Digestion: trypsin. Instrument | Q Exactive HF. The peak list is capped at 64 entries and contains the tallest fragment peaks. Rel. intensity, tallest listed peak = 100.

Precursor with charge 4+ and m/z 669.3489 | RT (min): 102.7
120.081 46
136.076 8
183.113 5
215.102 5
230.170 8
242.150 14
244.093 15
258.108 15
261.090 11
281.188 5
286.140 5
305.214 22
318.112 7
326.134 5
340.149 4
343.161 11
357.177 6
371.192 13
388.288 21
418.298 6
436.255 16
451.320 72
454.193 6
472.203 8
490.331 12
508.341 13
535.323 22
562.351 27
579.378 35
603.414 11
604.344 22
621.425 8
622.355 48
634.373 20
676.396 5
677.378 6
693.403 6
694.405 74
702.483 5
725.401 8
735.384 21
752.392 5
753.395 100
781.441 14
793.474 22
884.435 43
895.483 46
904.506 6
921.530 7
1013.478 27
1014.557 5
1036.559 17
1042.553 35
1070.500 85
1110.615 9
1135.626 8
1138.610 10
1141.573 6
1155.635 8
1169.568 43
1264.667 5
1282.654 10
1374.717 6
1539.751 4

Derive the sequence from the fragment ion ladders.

With m/z 669.3489 and charge 4+, the precursor has a neutral mass of 2673.366 Da.

The y ladder begins at 19.018 (water plus a proton) and is read from the C-terminus:
y1 451.320: +432.302 = K(+304.21)
y2 579.378: +128.058 = Q
y3 694.405: +115.027 = D
y4 793.474: +99.069 = V
y5 921.530: +128.056 = Q
y6 1036.559: +115.029 = D
y7 1135.626: +99.067 = V
y8 1264.667: +129.041 = E
Interval from the last y ion to the full peptide (MH+): 1409.71 = a stretch that the mass alone does not identify

Reading the b ions from the N-terminus, with a proton (1.007) as the start:
b1 436.255: +435.248 = M with the terminal +304.21
b2 535.323: +99.068 = V
b3 622.355: +87.032 = S
b4 753.395: +131.040 = M
b5 884.435: +131.040 = M
b6 1013.478: +129.043 = E
b7 1070.500: +57.022 = G
b8 1169.568: +99.068 = V
b9 1282.654: +113.086 = L/I
b11 1539.751: +257.097 = a gap that may be A + W, or C(+57.02) + P, or E + Q (this step gives no order)

From b 1282.654, y 1264.667 and the neutral mass: 128.06 = Q

matched_peptide = [TMTpro]-MVSMMEGVIQEVDQVDQK[TMTpro]; calculated_mass = 2673.367 Da. The masses do not tell L from I, so that choice is not read from the ladders.

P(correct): 0.99
Peak identities:
m/z 215.102: internal-VD
m/z 242.150: internal-IQ
m/z 244.093: internal-DQ
m/z 258.108: internal-QE
m/z 261.090: internal-ME
m/z 286.140: internal-EGV
m/z 305.214: tag ion
m/z 318.112: internal-MEG
m/z 343.161: internal-VDQ
m/z 357.177: internal-QEV
m/z 371.192: internal-IQE
m/z 436.255: b1
m/z 451.320: y1
m/z 472.203: internal-QEVD
m/z 535.323: b2
m/z 562.351: y2-NH3
m/z 579.378: y2
m/z 604.344: b3-H2O
m/z 622.355: b3
m/z 676.396: y3-H2O
m/z 677.378: y3-NH3
m/z 694.405: y3
m/z 725.401: a4
m/z 735.384: b4-H2O
m/z 753.395: b4
m/z 793.474: y4
m/z 884.435: b5
m/z 904.506: y5-NH3
m/z 921.530: y5
m/z 1013.478: b6
m/z 1036.559: y6
m/z 1070.500: b7
m/z 1135.626: y7
m/z 1141.573: a8
m/z 1169.568: b8
m/z 1264.667: y8
m/z 1282.654: b9
m/z 1374.717: y9-H2O
m/z 1539.751: b11